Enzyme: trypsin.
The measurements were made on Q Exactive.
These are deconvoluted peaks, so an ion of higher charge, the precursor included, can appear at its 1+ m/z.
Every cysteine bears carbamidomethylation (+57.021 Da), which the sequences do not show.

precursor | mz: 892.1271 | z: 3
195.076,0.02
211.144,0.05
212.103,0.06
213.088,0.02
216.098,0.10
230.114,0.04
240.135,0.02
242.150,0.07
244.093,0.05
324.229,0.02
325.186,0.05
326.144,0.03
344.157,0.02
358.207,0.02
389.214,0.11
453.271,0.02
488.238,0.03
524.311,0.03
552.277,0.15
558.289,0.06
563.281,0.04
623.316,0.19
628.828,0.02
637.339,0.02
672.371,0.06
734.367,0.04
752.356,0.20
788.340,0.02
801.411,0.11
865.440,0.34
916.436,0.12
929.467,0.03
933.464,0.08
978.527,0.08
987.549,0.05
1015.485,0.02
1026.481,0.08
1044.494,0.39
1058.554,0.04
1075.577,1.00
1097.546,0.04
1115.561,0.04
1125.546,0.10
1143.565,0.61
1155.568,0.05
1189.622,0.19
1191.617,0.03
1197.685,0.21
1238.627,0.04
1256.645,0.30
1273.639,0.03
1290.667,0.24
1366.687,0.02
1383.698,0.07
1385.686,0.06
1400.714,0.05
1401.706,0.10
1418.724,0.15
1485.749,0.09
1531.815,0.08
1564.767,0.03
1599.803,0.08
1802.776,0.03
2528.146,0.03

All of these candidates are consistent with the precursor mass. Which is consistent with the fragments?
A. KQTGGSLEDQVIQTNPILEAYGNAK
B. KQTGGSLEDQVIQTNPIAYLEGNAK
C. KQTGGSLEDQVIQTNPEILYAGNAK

Result: A, KQTGGSLEDQVIQTNPILEAYGNAK. Matched b and y ions stand at 23 for A, 20 for B and 20 for C.

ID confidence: 99%
Annotated peaks: y4 at 389.214, y5 at 552.277, y6 at 623.316, y7 at 752.356, y8 at 865.440, y9 at 978.527, y10 at 1075.577, y11 at 1189.622, y12 at 1290.667, y13 at 1418.724, y14 at 1531.815, y19++ at 1058.554, y24++ at 1273.639, b3 at 358.207, b7 at 672.371, b8 at 801.411, b9 at 916.436, b10 at 1044.494, b11 at 1143.565, b12 at 1256.645, b12++ at 628.828, b14 at 1485.749, b15 at 1599.803, y13-H2O at 1400.714, y13-NH3 at 1401.706, b2-NH3 at 240.135, b10-H2O at 1026.481, b11-H2O at 1125.546, b11-H2O++ at 563.281, b12-H2O at 1238.627, b13-H2O at 1366.687, b14-H2O++ at 734.367, a11 at 1115.561, int(PI) at 211.144, int(NP) at 212.103, int(TN) at 216.098, int(QT) at 230.114, int(IQ) at 242.150, int(DQ) at 244.093, int(PIL) at 324.229, int(NPI) at 325.186, int(QTN-H2O) at 326.144, int(QTN) at 344.157, int(PILE) at 453.271, int(PILEA) at 524.311